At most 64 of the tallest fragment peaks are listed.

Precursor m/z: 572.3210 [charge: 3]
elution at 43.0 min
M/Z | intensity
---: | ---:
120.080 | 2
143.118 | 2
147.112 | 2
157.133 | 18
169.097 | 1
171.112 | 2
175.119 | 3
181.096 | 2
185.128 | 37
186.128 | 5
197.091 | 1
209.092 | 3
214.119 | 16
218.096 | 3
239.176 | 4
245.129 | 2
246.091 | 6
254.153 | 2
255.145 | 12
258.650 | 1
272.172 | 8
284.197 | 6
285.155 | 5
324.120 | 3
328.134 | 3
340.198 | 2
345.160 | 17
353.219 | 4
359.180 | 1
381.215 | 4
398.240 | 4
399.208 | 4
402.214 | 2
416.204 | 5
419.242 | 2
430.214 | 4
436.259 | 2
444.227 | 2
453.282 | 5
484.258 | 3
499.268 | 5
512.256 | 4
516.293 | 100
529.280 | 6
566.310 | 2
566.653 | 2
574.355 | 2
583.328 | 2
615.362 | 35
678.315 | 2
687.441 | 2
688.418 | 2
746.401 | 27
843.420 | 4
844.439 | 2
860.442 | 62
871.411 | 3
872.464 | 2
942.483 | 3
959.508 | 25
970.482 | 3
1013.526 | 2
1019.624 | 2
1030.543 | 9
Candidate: QPDAGNIFK[+57.0215]ITGLGVK
Confidence: 0.40
Annotation: 120.080 -> F immonium, 147.112 -> y1, 209.092 -> b2-NH3, 324.120 -> b3-NH3, 566.310 -> precursor-H2O 3+, 566.653 -> precursor-NH3 3+, 574.355 -> y6, 615.362 -> y11-NH3 2+, 678.315 -> b7-H2O, 687.441 -> y7, 1019.624 -> y9

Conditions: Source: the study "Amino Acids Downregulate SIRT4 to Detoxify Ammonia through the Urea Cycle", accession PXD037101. In terms of species, the sample is from Mus musculus. Experimental condition: material: liver; extract: carbamyl-lysine peptide immunoenrichment. Protease: trypsin. How were the spectra acquired? On Orbitrap Fusion Lumos, using HCD.